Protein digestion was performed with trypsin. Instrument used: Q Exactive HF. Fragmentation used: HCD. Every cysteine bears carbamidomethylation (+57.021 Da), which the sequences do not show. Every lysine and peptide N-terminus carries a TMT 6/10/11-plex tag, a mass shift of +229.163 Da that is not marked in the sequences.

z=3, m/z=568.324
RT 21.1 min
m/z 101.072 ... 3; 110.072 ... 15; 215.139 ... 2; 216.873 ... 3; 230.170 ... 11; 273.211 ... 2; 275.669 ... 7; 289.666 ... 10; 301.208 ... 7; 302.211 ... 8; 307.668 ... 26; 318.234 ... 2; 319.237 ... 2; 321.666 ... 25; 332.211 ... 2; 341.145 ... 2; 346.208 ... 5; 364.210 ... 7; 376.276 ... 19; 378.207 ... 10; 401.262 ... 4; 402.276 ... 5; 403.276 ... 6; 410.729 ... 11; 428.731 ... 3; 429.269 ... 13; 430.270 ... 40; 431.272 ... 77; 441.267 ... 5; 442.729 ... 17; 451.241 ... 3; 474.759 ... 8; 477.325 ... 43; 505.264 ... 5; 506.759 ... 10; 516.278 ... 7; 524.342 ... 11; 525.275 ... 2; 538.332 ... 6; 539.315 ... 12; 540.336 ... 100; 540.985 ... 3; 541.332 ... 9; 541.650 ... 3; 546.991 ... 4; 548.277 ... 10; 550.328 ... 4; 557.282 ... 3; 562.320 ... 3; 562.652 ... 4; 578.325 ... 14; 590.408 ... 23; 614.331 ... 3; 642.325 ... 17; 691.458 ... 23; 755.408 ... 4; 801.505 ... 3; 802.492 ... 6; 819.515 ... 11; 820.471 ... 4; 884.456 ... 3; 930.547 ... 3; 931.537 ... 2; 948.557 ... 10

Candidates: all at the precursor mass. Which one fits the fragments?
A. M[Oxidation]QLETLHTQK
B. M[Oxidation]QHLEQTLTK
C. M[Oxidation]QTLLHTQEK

It is B, M[Oxidation]QHLEQTLTK. Series b and y, matched ions: 2 for A, 15 for B and 2 for C.

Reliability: very high, 99%
Fragment assignments: y2 477.325 | b3++ 321.666 | y4 691.458 | y3 590.408 | y1 376.276 | b3 642.325 | b5++ 442.729 | imm. H 110.072 | b3-CH4SO 578.325 | whole tag 230.170 | y5 819.515 | b7-H2O++ 548.277 | b4++ 378.207 | y6 948.557 | b6++ 506.759 | y5-NH3 802.492 | b2-CH4SO 441.267 | b2 505.264 | precursor-CH4SO+++ 546.991 | precursor-NH3+++ 562.652 | b4 755.408 | imm. Q 101.072 | b7++ 557.282 | y6-H2O 930.547 | b5 884.456 | precursor-H2O+++ 562.320 | y5-H2O 801.505 | a3 614.331 | y6-NH3 931.537